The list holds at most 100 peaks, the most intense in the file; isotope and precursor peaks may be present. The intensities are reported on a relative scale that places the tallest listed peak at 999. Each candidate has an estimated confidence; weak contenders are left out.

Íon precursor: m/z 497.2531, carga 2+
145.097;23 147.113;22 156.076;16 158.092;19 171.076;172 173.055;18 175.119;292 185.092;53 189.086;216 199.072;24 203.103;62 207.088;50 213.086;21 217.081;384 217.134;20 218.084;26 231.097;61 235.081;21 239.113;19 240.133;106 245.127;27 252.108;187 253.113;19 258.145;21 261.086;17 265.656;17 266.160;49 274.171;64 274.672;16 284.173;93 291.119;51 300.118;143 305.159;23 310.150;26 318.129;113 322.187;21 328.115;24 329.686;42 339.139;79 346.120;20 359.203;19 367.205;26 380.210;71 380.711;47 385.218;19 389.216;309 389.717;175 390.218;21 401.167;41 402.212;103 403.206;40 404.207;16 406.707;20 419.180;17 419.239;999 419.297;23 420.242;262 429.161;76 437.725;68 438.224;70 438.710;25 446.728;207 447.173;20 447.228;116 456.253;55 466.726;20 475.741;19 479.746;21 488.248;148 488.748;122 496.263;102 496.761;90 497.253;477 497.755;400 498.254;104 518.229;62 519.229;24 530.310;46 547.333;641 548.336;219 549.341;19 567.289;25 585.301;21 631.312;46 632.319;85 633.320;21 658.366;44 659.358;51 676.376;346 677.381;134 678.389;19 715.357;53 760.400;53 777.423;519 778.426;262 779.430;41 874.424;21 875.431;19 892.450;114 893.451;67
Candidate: TDTEKPFR
P(correct): 0.99
Calculated mass: 992.4927 Da; Precursor error: -1.1 ppm; Share of listed intensity explained: 81%; Bonds covered: 7 of 7
Annotation:
| m/z | ion |
|---|---|
| 175.119 | y(1) |
| 322.187 | y(2) |
| 419.239 | y(3) |
| 547.333 | y(4) |
| 274.171 | y(4)++ |
| 676.376 | y(5) |
| 777.423 | y(6) |
| 389.216 | y(6)++ |
| 892.450 | y(7) |
| 446.728 | y(7)++ |
| 217.081 | b(2) |
| 318.129 | b(3) |
| 447.173 | b(4) |
| 158.092 | y(1)-NH3 |
| 305.159 | y(2)-NH3 |
| 402.212 | y(3)-NH3 |
| 530.310 | y(4)-NH3 |
| 265.656 | y(4)-NH3++ |
| 658.366 | y(5)-H2O |
| 329.686 | y(5)-H2O++ |
| 760.400 | y(6)-NH3 |
| 380.210 | y(6)-H2O++ |
| 437.725 | y(7)-H2O++ |
| 199.072 | b(2)-H2O |
| 300.118 | b(3)-H2O |
| 429.161 | b(4)-H2O |
| 189.086 | a(2) |
| 488.248 | prec-H2O++ |
| 497.253 | prec++ |
| 203.103 | int. TE-CO |
| 213.086 | int. TE-H2O |
| 217.134 | int. PF-CO |
| 231.097 | int. TE |
| 240.133 | int. EK-H2O |
| 245.127 | int. PF |
| 258.145 | int. EK |
| 218.084 | b(2) iso1 |
| 274.672 | y(4)++ iso1 |
| 380.711 | y(6)-H2O++ iso1 |
| 389.717 | y(6)++ iso1 |
| 390.218 | y(6)++ iso2 |
| 420.242 | y(3) iso1 |
| 438.224 | y(7)-H2O++ iso1 |
| 447.228 | y(7)++ iso1 |
| 488.748 | prec-H2O++ iso1 |
| 497.755 | prec++ iso1 |
| 498.254 | prec++ iso2 |
| 548.336 | y(4) iso1 |
| 549.341 | y(4) iso2 |
| 677.381 | y(5) iso1 |
| 678.389 | y(5) iso2 |
| 778.426 | y(6) iso1 |
| 779.430 | y(6) iso2 |
| 893.451 | y(7) iso1 |

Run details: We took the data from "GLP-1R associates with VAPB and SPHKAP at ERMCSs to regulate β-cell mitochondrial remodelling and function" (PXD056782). This one is from Rattus norvegicus. The study asks how the activated GLP-1 receptor in pancreatic beta cells links to mitochondrial remodelling. Anti-FLAG co-immunoprecipitates from rat INS-1 832/3 cells stably expressing SNAP/FLAG-tagged human GLP-1R were analysed by label-free LC-MS/MS to define receptor interactors under vehicle versus brief agonist stimulation. Cleaved with trypsin. Instrument used: Q Exactive. Fragmentation used: HCD.